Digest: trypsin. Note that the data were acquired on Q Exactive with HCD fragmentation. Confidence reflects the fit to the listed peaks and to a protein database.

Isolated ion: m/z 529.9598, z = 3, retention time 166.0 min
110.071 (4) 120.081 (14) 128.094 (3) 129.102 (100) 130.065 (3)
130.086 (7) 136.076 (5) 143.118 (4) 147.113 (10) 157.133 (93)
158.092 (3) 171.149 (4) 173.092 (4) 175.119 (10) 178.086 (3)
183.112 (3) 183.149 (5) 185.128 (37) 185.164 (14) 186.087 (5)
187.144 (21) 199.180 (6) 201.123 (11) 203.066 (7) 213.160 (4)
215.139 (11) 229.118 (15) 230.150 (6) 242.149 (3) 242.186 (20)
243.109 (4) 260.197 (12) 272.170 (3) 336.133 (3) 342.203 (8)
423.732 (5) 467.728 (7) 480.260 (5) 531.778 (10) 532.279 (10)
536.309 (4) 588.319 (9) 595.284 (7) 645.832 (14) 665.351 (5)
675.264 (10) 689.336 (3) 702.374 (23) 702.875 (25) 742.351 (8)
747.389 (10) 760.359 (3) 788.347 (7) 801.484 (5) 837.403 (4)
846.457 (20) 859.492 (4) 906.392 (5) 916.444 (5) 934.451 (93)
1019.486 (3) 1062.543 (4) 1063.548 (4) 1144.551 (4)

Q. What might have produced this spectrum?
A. ALLDLKPGDEFEIK (0.99)

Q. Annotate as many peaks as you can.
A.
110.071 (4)[none] 120.081 (14)[imm(F)] 128.094 (3)[none] 129.102 (100)[y1-18] 130.065 (3)[none]
130.086 (7)[y1-17] 136.076 (5)[none] 143.118 (4)[none] 147.113 (10)[y1] 157.133 (93)[a2]
158.092 (3)[none] 171.149 (4)[none] 173.092 (4)[none] 175.119 (10)[none] 178.086 (3)[none]
183.112 (3)[none] 183.149 (5)[none] 185.128 (37)[b2] 185.164 (14)[none] 186.087 (5)[none]
187.144 (21)[none] 199.180 (6)[none] 201.123 (11)[internal LD-28] 203.066 (7)[none] 213.160 (4)[none]
215.139 (11)[none] 229.118 (15)[internal LD] 230.150 (6)[none] 242.149 (3)[none] 242.186 (20)[y2-18]
243.109 (4)[none] 260.197 (12)[y2] 272.170 (3)[none] 336.133 (3)[none] 342.203 (8)[internal LLD]
423.732 (5)[none] 467.728 (7)[y8^2] 480.260 (5)[none] 531.778 (10)[y9^2] 532.279 (10)[y9^2 M+1]
536.309 (4)[y4] 588.319 (9)[y10^2] 595.284 (7)[none] 645.832 (14)[y11^2] 665.351 (5)[y5]
675.264 (10)[internal PGDEFE] 689.336 (3)[none] 702.374 (23)[y12^2] 702.875 (25)[y12^2 M+1] 742.351 (8)[none]
747.389 (10)[none] 760.359 (3)[none] 788.347 (7)[none] 801.484 (5)[none] 837.403 (4)[y7]
846.457 (20)[none] 859.492 (4)[none] 906.392 (5)[none] 916.444 (5)[y8-18] 934.451 (93)[y8]
1019.486 (3)[none] 1062.543 (4)[y9] 1063.548 (4)[y9 M+1] 1144.551 (4)[none]

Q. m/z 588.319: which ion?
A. The peak at m/z 588.319 is assigned to y10^2, which represents the last 10 residues (LKPGDEFEIK), charge 2+.

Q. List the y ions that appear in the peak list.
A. y1, y2, y4, y5, y7, y8, y9, y10, y11 and y12.

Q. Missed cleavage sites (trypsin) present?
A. No.